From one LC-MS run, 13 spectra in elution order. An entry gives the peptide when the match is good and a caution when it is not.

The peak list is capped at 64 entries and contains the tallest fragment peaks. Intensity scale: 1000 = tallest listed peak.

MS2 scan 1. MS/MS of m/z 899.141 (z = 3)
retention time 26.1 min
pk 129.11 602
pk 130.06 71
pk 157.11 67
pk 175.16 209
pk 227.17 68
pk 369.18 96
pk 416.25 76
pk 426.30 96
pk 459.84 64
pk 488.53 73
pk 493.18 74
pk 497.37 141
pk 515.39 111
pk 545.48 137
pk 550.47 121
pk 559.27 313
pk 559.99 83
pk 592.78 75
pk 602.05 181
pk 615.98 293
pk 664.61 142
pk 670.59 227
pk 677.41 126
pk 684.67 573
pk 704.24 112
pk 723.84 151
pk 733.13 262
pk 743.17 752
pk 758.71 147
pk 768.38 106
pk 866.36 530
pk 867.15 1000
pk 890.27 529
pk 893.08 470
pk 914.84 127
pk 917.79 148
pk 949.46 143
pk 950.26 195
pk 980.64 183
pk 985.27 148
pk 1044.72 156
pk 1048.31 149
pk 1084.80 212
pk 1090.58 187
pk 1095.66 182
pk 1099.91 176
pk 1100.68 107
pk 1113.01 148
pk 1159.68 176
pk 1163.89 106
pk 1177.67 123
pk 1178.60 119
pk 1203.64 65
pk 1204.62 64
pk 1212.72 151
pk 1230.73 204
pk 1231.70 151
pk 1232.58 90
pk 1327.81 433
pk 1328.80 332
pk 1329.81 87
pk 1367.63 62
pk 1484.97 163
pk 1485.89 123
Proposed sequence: TIRDDHELHIHPASVLYAEKPPR picked at isotope +1
Confidence: firm
Also possible: none
Elemental formula: C120H188N36O35; Bond coverage: 8 of 22; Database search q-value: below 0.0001; Order not fixed by the main ion series: T1-E7, I10-H11, P12-A13, S14-E19
Fragment annotation:
- y1-H2O, 157.11
- y1, 175.16
- y3, 369.18
- y4, 497.37
- b9^2, 559.27
- y11^2 or b10^2, 615.98
- y12^2, 664.61
- b11^2, 684.67
- b12-H2O^2 or y13-H2O^2, 723.84
- y13^2 or b12^2, 733.13
- b13^2, 768.38
- precursor-H2O^3, 893.08
- y16^2, 914.84
- b8, 980.64
- b19-H2O^2, 1090.58
- b19^2, 1099.91
- y10, 1159.68
- b20^2, 1163.89
- y11 or b10, 1230.73
- y12, 1327.81
- y12+i, 1328.80
- b11, 1367.63

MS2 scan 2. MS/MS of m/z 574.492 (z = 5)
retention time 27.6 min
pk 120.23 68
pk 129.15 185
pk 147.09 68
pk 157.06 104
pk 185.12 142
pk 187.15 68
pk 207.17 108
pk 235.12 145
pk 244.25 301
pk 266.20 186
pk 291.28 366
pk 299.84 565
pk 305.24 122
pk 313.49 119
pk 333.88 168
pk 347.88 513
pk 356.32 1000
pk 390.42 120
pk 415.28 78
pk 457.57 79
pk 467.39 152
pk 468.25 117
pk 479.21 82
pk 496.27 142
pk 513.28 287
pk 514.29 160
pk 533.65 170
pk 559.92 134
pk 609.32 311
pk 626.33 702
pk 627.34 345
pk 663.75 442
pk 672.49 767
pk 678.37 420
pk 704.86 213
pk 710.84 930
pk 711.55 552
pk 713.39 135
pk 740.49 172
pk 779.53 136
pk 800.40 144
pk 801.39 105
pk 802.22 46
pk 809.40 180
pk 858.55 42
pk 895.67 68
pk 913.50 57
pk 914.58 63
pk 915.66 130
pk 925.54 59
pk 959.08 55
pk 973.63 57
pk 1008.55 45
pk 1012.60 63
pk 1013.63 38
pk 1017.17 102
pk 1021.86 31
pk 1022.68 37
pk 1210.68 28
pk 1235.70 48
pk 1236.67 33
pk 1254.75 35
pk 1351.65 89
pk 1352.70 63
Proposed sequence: FNHNLLPSETVHKPELSSKTPTS(+79.97)PK
Confidence: good
Also possible: none
Elemental formula: C124H199N34O42P; Bond coverage: 13 of 24; Order not fixed by the main ion series: F1-N4, E9-T10, V11-K13, E15-L16, S18-T20, P21-S23
Fragment annotation:
- y1-H2O, 129.15
- y1, 147.09
- y3-H3PO4^2, 157.06
- y2, 244.25
- y5^2, 305.24
- b4-NH3, 496.27
- b4, 513.28
- y5, 609.32
- b5, 626.33
- b5+i, 627.34
- y19^3, 710.84
- y7-H3PO4 or y13^2, 740.49
- y14-NH3^2 or y14-H2O^2, 800.40
- y14^2 or y15-H3PO4^2, 809.40
- y15^2, 858.55
- y9-H3PO4, 914.58
- y8, 925.54
- y17^2, 973.63
- y9, 1012.60
- y9+i, 1013.63
- y18^2, 1017.17
- y11, 1254.75
- y12, 1351.65
- y12+i, 1352.70

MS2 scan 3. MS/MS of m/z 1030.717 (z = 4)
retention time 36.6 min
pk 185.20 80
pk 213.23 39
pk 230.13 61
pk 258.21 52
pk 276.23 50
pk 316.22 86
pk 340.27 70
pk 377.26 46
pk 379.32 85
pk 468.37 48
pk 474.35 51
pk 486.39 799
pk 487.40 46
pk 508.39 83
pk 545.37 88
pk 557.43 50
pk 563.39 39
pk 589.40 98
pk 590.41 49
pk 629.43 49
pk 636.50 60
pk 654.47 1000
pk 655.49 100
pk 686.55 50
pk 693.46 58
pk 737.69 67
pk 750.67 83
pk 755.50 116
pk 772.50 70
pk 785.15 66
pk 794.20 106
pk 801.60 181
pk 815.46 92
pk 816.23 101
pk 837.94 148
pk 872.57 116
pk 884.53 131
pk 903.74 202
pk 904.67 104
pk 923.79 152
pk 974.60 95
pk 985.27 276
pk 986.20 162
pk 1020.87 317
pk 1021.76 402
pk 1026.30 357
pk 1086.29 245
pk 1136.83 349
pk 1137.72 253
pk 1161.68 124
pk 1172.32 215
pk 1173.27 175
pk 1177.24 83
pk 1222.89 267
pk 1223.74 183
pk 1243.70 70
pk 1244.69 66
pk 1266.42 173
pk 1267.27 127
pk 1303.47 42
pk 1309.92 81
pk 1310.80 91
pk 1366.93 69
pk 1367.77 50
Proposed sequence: DKAHHPLSGSPEENSSTATMAYMMATPARAEPSN(+0.98)SEASR picked at isotope +2
Confidence: tentative
Also possible: DKAHHPLSGSPEEN(+0.98)SSTATMAYMMATPARAEPSNSEASR picked at isotope +2 (speculative); DKAHHPLSGSPEENSSTATMAYMMATPARAEPSNSEASR picked at isotope +3 (speculative)
A deamidated peptide is hard to tell from a heavier isotope of the unmodified one.
Fragment annotation (top candidate):
- y3-NH3, 316.22
- b5, 589.40
- b5+i, 590.41
- y14^2, 737.69
- b14^2, 750.67
- b15^2, 794.20
- b18^2, 923.79
- y19^2, 1020.87
- y20^2, 1086.29
- y21^2, 1136.83
- y34^3, 1177.24
- y23^2 or y35^3, 1222.89
- y24^2, 1266.42

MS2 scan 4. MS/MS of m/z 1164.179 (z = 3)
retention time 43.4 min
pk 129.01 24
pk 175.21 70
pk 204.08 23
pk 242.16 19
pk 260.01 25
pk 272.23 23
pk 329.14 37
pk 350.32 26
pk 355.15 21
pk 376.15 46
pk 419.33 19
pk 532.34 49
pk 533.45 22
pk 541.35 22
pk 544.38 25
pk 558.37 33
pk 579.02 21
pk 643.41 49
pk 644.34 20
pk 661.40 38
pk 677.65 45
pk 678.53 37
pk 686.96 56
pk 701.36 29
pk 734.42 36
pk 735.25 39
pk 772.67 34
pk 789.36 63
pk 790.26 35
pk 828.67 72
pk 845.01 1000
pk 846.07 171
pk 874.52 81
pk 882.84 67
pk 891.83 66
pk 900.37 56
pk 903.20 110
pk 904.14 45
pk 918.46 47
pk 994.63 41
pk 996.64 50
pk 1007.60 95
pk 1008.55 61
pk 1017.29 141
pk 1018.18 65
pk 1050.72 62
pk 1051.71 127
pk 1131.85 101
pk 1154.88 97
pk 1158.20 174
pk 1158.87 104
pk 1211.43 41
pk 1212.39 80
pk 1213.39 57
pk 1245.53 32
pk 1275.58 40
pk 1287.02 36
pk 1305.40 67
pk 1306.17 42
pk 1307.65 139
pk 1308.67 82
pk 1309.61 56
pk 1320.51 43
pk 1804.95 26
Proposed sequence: CADDNQEACGSAGAAALPGETPSPPEM(+15.99)LEERTAGK picked at isotope +1
Confidence: fair
Also possible: none
Fragment annotation:
- b2, 175.21
- y2, 204.08
- b3-H2O, 272.23
- y5, 532.34
- y5+i, 533.45
- y6-H2O, 643.41
- y6-H2O+i, 644.34
- y6, 661.40
- y7-H2O, 772.67
- y25^3, 828.67
- b10, 1007.60
- b10+i, 1008.55
- y9, 1050.72
- precursor-H2O^3, 1158.20
- b14-H2O, 1275.58

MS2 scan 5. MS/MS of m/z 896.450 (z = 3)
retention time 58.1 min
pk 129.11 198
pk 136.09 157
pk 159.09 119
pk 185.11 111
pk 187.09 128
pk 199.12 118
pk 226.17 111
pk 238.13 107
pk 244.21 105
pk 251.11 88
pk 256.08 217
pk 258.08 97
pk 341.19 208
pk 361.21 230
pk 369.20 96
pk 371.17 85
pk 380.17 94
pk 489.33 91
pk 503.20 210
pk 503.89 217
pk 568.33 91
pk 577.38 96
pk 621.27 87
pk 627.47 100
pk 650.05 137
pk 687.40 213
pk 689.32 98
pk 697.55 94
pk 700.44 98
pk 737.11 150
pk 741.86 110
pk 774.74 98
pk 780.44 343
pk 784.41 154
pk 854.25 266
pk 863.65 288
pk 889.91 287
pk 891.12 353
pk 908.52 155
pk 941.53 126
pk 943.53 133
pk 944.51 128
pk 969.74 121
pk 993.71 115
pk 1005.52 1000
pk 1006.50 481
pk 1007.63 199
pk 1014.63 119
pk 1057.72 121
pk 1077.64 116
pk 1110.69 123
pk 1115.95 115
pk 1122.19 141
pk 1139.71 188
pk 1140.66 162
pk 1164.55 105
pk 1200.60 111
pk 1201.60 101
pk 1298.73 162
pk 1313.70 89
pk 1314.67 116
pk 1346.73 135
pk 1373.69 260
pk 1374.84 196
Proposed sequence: VSSGLGQADQISGLPTGIPGTYSHSEK picked at isotope +1
Confidence: good
Also possible: none
Elemental formula: C115H184N32O42; Bond coverage: 8 of 26; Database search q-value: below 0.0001; Order not fixed by the main ion series: V1-S2, S3-L5, G6-A8, D9-Q10, I11-G13, P15-I18, G20-K27
Fragment annotation:
- y1-H2O, 129.11
- imm(Y), 136.09
- a2, 159.09
- b2, 187.09
- b3-H2O, 256.08
- y13^2, 687.40
- b8, 700.44
- b19^2, 889.91
- y8, 908.52
- b10, 943.53
- y9, 1005.52
- y9+i, 1006.50
- y22^2, 1122.19
- b13, 1200.60
- b13+i, 1201.60
- b14, 1313.70
- y13, 1373.69
- y13+i, 1374.84

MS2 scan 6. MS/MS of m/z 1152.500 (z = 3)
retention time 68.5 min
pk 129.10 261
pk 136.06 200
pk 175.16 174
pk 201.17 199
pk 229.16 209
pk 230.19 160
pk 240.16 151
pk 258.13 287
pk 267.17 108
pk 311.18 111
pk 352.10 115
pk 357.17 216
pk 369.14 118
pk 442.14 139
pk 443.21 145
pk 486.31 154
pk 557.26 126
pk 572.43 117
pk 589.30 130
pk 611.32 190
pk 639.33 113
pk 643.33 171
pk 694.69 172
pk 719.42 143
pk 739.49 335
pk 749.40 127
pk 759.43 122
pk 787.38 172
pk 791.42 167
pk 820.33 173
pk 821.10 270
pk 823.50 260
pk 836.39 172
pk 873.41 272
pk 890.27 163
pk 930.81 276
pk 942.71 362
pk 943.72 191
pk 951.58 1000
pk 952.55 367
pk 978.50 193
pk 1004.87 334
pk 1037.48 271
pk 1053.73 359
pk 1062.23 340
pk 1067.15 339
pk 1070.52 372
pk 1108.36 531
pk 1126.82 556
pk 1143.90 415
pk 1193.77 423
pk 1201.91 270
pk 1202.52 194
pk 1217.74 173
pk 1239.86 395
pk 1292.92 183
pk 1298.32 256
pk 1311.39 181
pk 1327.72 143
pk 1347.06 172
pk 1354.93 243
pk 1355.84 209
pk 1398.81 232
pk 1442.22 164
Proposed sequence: VEQESSSDDNLEDFDVEEEDEEALIEQ(+0.98)RR
Confidence: fair
Also possible: none
Fragment annotation:
- y1, 175.16
- a2, 201.17
- b2, 229.16
- b3, 357.17
- y3-NH3, 443.21
- b4, 486.31
- y4, 589.30
- b6-NH3, 643.33
- a7, 719.42
- y12^2, 759.43
- y14^2, 873.41
- y15^2, 930.81
- y16^2, 1004.87
- y17^2, 1062.23
- y18^2, 1126.82
- y20^2, 1239.86
- y22^2, 1354.93
- y23^2, 1398.81
- y24^2, 1442.22

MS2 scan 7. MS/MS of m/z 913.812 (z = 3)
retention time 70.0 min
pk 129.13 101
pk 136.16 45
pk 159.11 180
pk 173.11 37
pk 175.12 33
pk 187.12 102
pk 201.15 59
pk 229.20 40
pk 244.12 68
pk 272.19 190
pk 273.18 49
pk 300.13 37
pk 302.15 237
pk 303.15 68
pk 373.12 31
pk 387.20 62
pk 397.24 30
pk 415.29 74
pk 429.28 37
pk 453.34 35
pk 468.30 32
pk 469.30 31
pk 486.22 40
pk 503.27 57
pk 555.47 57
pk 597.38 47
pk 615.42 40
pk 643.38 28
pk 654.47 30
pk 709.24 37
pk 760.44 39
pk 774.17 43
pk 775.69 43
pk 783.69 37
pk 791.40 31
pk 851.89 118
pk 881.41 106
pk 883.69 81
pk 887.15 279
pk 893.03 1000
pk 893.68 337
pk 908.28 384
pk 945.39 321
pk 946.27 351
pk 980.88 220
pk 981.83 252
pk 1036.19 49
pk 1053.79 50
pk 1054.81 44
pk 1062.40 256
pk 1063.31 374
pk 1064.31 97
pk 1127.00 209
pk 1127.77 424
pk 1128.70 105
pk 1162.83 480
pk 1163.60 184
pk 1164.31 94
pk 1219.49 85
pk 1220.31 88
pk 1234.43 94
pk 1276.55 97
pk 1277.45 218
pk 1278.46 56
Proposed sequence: SVDLAEYAPN(+0.98)LRGSGVHGGLMVLEPR picked at isotope +1
Confidence: tentative
Also possible: SVDLAEYAPNLRGSGVHGGLMVLEPR picked at isotope +2 (speculative)
A deamidated peptide is hard to tell from a heavier isotope of the unmodified one.
Fragment annotation (top candidate):
- imm(Y), 136.16
- a2, 159.11
- y1, 175.12
- b2, 187.12
- y3^2, 201.15
- y2, 272.19
- b3, 302.15
- a4, 387.20
- b4-H2O, 397.24
- b4, 415.29
- y7^2, 429.28
- b5-H2O, 468.30
- b5, 486.22
- b6-H2O, 597.38
- b6, 615.42
- y19^3, 654.47
- b7-H2O, 760.44
- y24^3, 851.89
- y18^2, 945.39
- y19^2, 980.88
- y20^2, 1062.40
- y21^2, 1127.00
- y22^2, 1162.83
- y23^2, 1219.49
- b24^2, 1234.43
- y24^2, 1276.55

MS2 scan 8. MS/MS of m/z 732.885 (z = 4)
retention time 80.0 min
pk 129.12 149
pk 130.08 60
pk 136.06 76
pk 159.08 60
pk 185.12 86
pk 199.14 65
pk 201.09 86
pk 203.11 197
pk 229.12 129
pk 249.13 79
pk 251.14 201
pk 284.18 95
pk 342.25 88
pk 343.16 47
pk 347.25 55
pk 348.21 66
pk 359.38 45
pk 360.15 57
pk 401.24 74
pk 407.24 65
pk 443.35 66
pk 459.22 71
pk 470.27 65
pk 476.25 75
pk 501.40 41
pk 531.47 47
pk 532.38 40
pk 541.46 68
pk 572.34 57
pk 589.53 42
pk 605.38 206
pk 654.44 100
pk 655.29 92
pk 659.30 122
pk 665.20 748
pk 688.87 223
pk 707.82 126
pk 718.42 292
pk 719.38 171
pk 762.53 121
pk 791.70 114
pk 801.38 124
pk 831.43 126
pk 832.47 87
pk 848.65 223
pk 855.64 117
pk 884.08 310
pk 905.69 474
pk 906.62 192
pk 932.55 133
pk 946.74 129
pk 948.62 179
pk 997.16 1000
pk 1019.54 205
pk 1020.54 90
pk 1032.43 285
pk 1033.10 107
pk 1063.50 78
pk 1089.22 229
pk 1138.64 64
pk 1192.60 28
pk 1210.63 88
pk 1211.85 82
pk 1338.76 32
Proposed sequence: VELAEKANKLQNELDNVSTLLEEAEK picked at isotope +1
Confidence: fair
Also possible: none
Fragment annotation:
- y1-H2O, 129.12
- a2, 201.09
- b2, 229.12
- b3, 342.25
- y3, 347.25
- y4-NH3, 459.22
- y4, 476.25
- y5, 605.38
- y6, 718.42
- y6+i, 719.38
- y7, 831.43
- y7+i, 832.47
- b15^2, 848.65
- b16^2, 905.69
- y8, 932.55
- y9, 1019.54
- y9+i, 1020.54
- b12, 1338.76

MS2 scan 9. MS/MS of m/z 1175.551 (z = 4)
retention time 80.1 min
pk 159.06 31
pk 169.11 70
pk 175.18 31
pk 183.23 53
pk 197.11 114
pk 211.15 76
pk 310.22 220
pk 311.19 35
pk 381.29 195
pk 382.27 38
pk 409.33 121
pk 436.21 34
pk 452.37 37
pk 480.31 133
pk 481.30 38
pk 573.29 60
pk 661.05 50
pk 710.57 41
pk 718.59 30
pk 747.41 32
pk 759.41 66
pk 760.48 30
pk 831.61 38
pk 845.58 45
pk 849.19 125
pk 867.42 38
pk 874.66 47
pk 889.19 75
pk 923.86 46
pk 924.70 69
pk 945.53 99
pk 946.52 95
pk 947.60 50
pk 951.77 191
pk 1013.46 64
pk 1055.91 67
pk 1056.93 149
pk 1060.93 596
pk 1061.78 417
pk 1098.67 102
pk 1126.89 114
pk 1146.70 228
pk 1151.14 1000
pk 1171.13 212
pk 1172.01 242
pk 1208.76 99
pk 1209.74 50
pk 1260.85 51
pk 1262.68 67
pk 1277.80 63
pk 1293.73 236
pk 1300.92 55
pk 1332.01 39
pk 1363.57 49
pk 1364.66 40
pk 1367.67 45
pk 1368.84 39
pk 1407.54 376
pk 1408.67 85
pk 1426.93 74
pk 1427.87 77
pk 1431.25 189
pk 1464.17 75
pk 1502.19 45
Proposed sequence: VPLVAPEDLRDDVIEN(+0.98)APTTHTEEYSGEEKTWMWWHNFR
Confidence: tentative
Also possible: VPLVAPEDLRDDVIENAPTTHTEEYSGEEKTWMWWHNFR picked at isotope +1 (speculative); VPLVAPEDLR(+0.98)DDVIENAPTTHTEEYSGEEKTWMWWHNFR (speculative)
Fragment annotation (top candidate):
- imm(W), 159.06
- a2, 169.11
- y1, 175.18
- b2, 197.11
- b3, 310.22
- a4, 381.29
- b4, 409.33
- y3, 436.21
- a5, 452.37
- b5, 480.31
- b5+i, 481.30
- y4, 573.29
- b12^2, 661.05
- b13^2, 710.57
- y5, 759.41
- y5+i, 760.48
- b15^2, 831.61
- b16^2, 889.19
- b17^2, 924.70
- y6, 945.53
- y22^3, 951.77
- b31^3, 1146.70
- precursor-H2O^4, 1171.13
- y18^2 or b32^3, 1208.76
- y8, 1262.68
- y31^3, 1293.73
- y9, 1363.57
- y9+i, 1364.66
- y34^3, 1407.54
- y22^2, 1426.93
- y35^3, 1431.25

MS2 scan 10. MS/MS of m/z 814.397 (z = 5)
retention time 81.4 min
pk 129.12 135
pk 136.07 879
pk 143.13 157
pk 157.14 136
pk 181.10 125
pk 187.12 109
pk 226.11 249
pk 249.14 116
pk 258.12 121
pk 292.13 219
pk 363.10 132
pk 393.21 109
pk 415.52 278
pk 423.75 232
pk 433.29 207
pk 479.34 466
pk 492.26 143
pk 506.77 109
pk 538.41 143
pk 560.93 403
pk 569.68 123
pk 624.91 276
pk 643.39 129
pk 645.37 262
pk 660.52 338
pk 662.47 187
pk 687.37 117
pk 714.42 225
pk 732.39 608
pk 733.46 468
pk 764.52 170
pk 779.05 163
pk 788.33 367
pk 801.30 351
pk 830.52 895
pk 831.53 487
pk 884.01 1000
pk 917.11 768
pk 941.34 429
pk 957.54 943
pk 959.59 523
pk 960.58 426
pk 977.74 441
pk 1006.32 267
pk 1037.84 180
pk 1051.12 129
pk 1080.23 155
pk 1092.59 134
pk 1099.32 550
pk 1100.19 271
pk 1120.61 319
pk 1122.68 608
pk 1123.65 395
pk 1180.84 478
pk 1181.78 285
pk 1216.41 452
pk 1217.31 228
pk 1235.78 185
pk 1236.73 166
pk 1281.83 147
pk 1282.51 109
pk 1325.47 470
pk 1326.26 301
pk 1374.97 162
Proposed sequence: LYRPDSPQYQAVSMAYGEHLMQEHLYEPAGLVFAR picked at isotope +1
Confidence: fair
Also possible: LYRPDSPQYQAVSMAYGEHLMQ(+0.98)EHLYEPAGLVFAR (speculative)
A deamidated peptide is hard to tell from a heavier isotope of the unmodified one.
Fragment annotation (top candidate):
- imm(Y), 136.07
- y1-H2O, 157.14
- a2, 249.14
- y3, 393.21
- b7^2, 415.52
- b3, 433.29
- b8^2, 479.34
- y4, 492.26
- b9^2, 560.93
- b10^2, 624.91
- b5, 645.37
- b11^2, 660.52
- y6, 662.47
- b6-H2O or y18^3, 714.42
- b6, 732.39
- y7, 733.46
- y8, 830.52
- y8+i, 831.53
- y23^3, 884.01
- y24^3, 917.11
- b8, 957.54
- y9, 959.59
- y17^2, 1006.32
- y27^3, 1037.84
- y28^3 or b27^3, 1080.23
- a9, 1092.59
- y19^2, 1099.32
- b9, 1120.61
- y10, 1122.68
- y10+i, 1123.65
- y20^2, 1180.84
- y21^2, 1216.41
- y11, 1235.78
- y11+i, 1236.73
- y22^2, 1281.83
- y23^2, 1325.47
- y24^2, 1374.97

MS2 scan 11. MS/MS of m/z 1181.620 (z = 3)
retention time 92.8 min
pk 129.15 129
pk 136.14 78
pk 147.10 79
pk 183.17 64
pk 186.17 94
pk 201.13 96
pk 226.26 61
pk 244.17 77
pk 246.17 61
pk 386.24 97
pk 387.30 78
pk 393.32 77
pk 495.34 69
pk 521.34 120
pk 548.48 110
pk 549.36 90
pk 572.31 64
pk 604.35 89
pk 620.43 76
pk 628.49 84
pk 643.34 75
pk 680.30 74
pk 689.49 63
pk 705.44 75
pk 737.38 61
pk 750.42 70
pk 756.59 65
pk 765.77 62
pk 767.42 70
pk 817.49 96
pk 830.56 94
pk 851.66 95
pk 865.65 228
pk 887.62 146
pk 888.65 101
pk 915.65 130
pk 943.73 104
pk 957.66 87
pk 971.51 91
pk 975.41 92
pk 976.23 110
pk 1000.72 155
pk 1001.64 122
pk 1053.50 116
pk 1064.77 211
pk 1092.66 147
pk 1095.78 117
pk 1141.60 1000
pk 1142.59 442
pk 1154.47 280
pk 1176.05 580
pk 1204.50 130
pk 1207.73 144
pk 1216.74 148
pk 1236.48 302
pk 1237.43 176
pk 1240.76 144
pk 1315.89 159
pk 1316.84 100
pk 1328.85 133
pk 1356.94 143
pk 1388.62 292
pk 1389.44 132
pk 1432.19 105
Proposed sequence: ANAEYMSPSGKVPFIHVGNQ(+0.98)VVSELGPIVQFVK
Confidence: speculative
Also possible: ANAEYMSPSGKVPFIHVGN(+0.98)QVVSELGPIVQFVK (speculative)
The doubt is over which residue is modified.
Fragment annotation (top candidate):
- y1-H2O or b3^2, 129.15
- imm(Y), 136.14
- y1, 147.10
- b2, 186.17
- y2, 246.17
- b4, 386.24
- y3, 393.32
- y4, 521.34
- y5, 620.43
- b6, 680.30
- b7-NH3, 750.42
- b7, 767.42
- y7, 830.56
- b16^2, 865.65
- y8, 887.62
- y8+i, 888.65
- b18^2, 943.73
- y18^2, 976.23
- y9, 1000.72
- y9+i, 1001.64
- y29^3, 1053.50
- precursor-H2O^3, 1176.05
- y22^2, 1204.50
- b23^2, 1207.73
- y11, 1216.74
- y12, 1315.89
- y12+i, 1316.84
- b25^2, 1328.85
- y27^2, 1432.19

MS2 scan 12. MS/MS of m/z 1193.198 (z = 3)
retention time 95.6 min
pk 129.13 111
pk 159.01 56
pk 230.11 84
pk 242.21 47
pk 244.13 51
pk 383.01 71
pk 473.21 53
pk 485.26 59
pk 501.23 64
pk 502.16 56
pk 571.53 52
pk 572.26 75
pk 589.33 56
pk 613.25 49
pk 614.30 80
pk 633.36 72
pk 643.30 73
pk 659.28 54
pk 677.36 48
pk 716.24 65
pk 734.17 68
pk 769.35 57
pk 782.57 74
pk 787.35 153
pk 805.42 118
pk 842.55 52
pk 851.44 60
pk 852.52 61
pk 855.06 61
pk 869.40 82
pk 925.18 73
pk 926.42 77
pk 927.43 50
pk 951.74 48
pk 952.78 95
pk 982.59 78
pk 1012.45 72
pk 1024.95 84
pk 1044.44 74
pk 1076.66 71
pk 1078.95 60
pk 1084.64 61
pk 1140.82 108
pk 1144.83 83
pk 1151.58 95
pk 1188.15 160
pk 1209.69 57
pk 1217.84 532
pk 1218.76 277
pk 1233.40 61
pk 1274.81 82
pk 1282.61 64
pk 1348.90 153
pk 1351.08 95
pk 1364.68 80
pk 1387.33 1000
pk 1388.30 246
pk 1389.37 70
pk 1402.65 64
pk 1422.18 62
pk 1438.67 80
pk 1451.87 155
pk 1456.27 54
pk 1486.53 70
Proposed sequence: DGGMSSAAGAPQLPGEEGDRSQDVWQWMLESER picked at isotope +1
Confidence: tentative
Also possible: DGGMSSAAGAPQLPGEEGDRSQDVWQ(+0.98)WMLESER (speculative); DGGMSSAAGAPQLPGEEGDRSQ(+0.98)DVWQWMLESER (speculative)
Fragment annotation (top candidate):
- imm(W), 159.01
- b3, 230.11
- y5, 633.36
- b8-H2O, 659.28
- b8, 677.36
- b9-H2O, 716.24
- b9, 734.17
- b17-H2O^2, 769.35
- b10-H2O, 787.35
- b10, 805.42
- b12-H2O, 1012.45
- y18^2, 1140.82
- y20^2, 1217.84
- y24^2, 1422.18
- y26^2, 1486.53

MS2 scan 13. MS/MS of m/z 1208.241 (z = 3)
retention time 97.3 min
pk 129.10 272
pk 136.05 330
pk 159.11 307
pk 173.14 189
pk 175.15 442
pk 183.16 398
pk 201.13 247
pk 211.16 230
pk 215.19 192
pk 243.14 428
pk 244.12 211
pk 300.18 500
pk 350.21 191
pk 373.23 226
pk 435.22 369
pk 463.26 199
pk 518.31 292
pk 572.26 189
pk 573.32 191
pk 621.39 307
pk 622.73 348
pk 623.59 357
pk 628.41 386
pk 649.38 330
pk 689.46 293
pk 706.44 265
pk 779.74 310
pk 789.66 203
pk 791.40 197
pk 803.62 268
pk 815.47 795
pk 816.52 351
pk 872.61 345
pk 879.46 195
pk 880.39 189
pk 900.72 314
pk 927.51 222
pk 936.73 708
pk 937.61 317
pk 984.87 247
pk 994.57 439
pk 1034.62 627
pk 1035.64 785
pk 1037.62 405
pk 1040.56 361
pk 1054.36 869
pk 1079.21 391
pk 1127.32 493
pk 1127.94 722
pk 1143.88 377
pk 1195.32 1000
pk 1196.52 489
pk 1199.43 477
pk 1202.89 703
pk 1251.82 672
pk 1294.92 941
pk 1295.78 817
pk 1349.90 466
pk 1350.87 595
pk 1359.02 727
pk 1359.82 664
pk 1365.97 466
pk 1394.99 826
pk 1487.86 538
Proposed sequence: LEGYWGEAQSLCQAVDEHLRETQAQ(+0.98)YQALER
Confidence: tentative
Also possible: LEGYWGEAQSLCQAVDEHLRETQ(+0.98)AQYQALER (speculative); LEGYWGEAQSLCQAVDEHLRETQAQYQ(+0.98)ALER (speculative)
The doubt is over which residue is modified.
Fragment annotation (top candidate):
- imm(Y), 136.05
- imm(W), 159.11
- y1, 175.15
- a2, 215.19
- b2, 243.14
- b3, 300.18
- b4, 463.26
- b5, 649.38
- b6, 706.44
- y20-H2O^3 or y20-NH3^3, 791.40
- y14^2, 872.61
- y16^2, 994.57
- b9, 1034.62
- y27^3, 1054.36
- y29^3, 1127.94
- y19^2 or b20^2, 1143.88
- y20^2, 1195.32
- y21^2, 1251.82
- y22^2, 1294.92
- y23^2, 1359.02
- y24^2, 1394.99
- y26^2, 1487.86

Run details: Source species: Mus musculus. Sample conditions: strain: TX1072 female embryonic stem cell line or derived clone; material: embryonic stem cell nuclear extract; extract: anti-FLAG immunoprecipitation, on-bead digest. The digestion used trypsin. Mass spectrometer: Orbitrap Fusion. Fragmentation method: HCD. Low-resolution MS/MS; allow 0.5 m/z on fragment masses.